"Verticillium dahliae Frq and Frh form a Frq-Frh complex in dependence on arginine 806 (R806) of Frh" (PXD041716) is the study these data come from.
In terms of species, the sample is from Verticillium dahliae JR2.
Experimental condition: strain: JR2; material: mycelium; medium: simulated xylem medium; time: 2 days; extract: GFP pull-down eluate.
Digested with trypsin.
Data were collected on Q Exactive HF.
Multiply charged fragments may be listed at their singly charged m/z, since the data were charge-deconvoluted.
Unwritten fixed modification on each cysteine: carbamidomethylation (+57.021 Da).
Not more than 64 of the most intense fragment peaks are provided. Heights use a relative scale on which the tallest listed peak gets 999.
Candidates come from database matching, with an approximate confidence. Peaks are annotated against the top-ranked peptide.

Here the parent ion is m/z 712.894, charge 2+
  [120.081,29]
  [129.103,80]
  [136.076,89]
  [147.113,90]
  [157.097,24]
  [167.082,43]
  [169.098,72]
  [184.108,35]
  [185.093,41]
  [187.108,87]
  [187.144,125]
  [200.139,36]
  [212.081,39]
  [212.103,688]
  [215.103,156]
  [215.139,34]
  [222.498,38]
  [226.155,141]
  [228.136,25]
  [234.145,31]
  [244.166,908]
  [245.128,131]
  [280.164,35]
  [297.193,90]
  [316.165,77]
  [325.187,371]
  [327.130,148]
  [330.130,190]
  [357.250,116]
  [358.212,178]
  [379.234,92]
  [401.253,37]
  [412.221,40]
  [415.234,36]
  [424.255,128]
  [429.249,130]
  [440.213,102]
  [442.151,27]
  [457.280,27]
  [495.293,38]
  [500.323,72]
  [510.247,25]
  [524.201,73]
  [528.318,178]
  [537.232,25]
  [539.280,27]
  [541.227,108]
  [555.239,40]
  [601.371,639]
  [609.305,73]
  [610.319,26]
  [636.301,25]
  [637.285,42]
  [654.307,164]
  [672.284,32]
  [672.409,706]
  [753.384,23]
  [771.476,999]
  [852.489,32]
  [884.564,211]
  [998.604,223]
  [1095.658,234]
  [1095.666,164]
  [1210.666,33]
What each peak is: {"147.113": "y1", "244.166": "y2", "357.250": "y3", "601.371": "y5", "672.409": "y6", "771.476": "y7", "884.564": "y8", "998.604": "y9", "1095.658": "y10", "215.103": "b2", "330.130": "b3", "541.227": "b5", "654.307": "b6", "753.384": "b7", "129.103": "y1-H2O", "226.155": "y2-H2O", "524.201": "b5-NH3", "636.301": "b6-H2O", "637.285": "b6-NH3", "187.108": "a2", "169.098": "AP internal", "184.108": "PN-CO internal", "200.139": "NI-CO internal", "212.103": "PN internal", "228.136": "NI internal", "245.128": "PF internal", "316.165": "APF internal", "325.187": "PNI internal", "327.130": "DPN internal", "358.212": "PFL internal", "415.234": "VAPF internal", "424.255": "PNIV internal", "429.249": "APFL internal", "440.213": "DPNI internal", "495.293": "PNIVA internal", "120.081": "F immonium"}
Interpretation: VDDPNIVAPFLPK - 99%
Calculated mass: 1423.7711 Da
Matched intensity: 83%
Backbone bonds with an ion: 10 of 12
Measured neutral mass: 1423.773 Da
Order taken from the database: V1-D2, P9-F10